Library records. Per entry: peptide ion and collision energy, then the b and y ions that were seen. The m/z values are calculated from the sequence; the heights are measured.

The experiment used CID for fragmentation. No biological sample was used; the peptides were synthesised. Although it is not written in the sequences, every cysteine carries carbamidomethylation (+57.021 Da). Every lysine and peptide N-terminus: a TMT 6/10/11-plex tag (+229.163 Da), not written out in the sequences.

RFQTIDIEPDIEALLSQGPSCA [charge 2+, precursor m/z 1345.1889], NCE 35
434.170=4% (y(4))|491.192=12% (y(5))|533.340=1% (b(2))|619.250=6% (y(6))|
661.398=3% (b(3))|706.282=13% (y(7))|762.446=3% (b(4))|779.427=2% (b(11)²⁺)|
819.367=7% (y(8))|843.949=4% (b(12)²⁺)|875.530=12% (b(5))|879.467=14% (b(13)²⁺)|
932.451=5% (y(9))|936.009=16% (b(14)²⁺)|990.557=100% (b(6))|992.551=14% (b(15)²⁺)|
1003.488=5% (y(10))|1036.067=5% (b(16)²⁺)|1100.097=16% (b(17)²⁺)|1103.641=20% (b(7))|
1128.607=12% (b(18)²⁺)|1132.530=3% (y(11))|1177.134=3% (b(19)²⁺)|1220.650=8% (b(20)²⁺)|
1232.684=79% (b(8))|1245.614=8% (y(12))|1300.665=12% (b(21)²⁺)|1329.736=1% (b(9))|
1444.763=55% (b(10))|1457.694=14% (y(14))|1557.847=9% (b(11))|1586.737=2% (y(15))|
1686.890=16% (b(12))|1699.821=5% (y(16))|1757.927=12% (b(13))|1871.011=14% (b(14))|
1984.095=20% (b(15))

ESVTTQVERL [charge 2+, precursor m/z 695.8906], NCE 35
288.203=40% (y(2))|359.213=51% (b(1))|373.214=1% (y(6)²⁺)|417.246=7% (y(3))|
446.245=44% (b(2))|516.314=12% (y(4))|545.313=54% (b(3))|630.343=100% (b(9)²⁺)|
644.373=12% (y(5))|646.361=56% (b(4))|745.420=25% (y(6))|747.409=29% (b(5))|
846.468=62% (y(7))|875.467=87% (b(6))|945.536=31% (y(8))|974.536=59% (b(7))|
1032.568=99% (y(9))|1103.578=85% (b(8))

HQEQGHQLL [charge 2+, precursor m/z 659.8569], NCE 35
367.229=2% (b(1))|373.245=2% (y(3))|473.738=10% (b(6)²⁺)|495.288=3% (b(2))|
510.303=1% (y(4))|537.768=100% (b(7)²⁺)|567.325=2% (y(5))|594.310=90% (b(8)²⁺)|
624.330=7% (b(3))|695.383=2% (y(6))|752.389=5% (b(4))|809.410=4% (b(5))|
946.469=13% (b(6))

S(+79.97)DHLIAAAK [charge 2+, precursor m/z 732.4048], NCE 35
376.276=39% (y(1))|397.169=6% (b(1))|447.313=26% (y(2))|473.733=5% (b(6)²⁺)|
476.811=1% (y(7)²⁺)|512.195=40% (b(2))|518.350=20% (y(3))|534.324=1% (y(8)²⁺)|
544.771=19% (b(8)²⁺)|589.387=65% (y(4))|649.254=14% (b(3))|702.471=54% (y(5))|
762.339=19% (b(4))|815.555=19% (y(6))|875.423=34% (b(5))|946.460=10% (b(6))|
952.614=100% (y(7))|1017.497=11% (b(7))|1067.641=18% (y(8))|1088.534=16% (b(8))

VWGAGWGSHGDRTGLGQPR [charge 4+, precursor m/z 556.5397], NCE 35
175.119=2% (y(1))|272.172=2% (y(2))|329.239=4% (b(1))|398.543=24% (y(11)³⁺)|
400.230=1% (y(3))|427.553=10% (y(12)³⁺)|442.757=12% (y(8)²⁺)|457.252=6% (y(4))|
499.251=10% (b(12)³⁺)|500.270=6% (y(9)²⁺)|508.587=29% (y(14)³⁺)|515.318=5% (b(2))|
527.594=28% (y(15)³⁺)|528.781=45% (y(10)²⁺)|532.934=6% (b(13)³⁺)|570.336=6% (y(5))|
572.339=15% (b(3))|584.298=4% (b(9)²⁺)|589.636=2% (b(15)³⁺)|597.310=32% (y(11)²⁺)|
608.643=2% (b(16)³⁺)|612.809=2% (b(10)²⁺)|627.357=5% (y(6))|632.307=8% (y(18)³⁺)|
640.826=25% (y(12)²⁺)|643.377=18% (b(4))|651.329=8% (b(17)³⁺)|669.337=100% (y(13)²⁺)|
670.323=23% (b(11)²⁺)|683.680=3% (b(18)³⁺)|700.398=37% (b(5))|728.405=3% (y(7))|
762.377=14% (y(14)²⁺)|790.887=14% (y(15)²⁺)|826.406=2% (y(16)²⁺)|827.408=1% (b(14)²⁺)|
854.917=3% (y(17)²⁺)|884.506=2% (y(8))|886.477=5% (b(6))|943.499=3% (b(7))|
947.956=1% (y(18)²⁺)|1030.531=4% (b(8))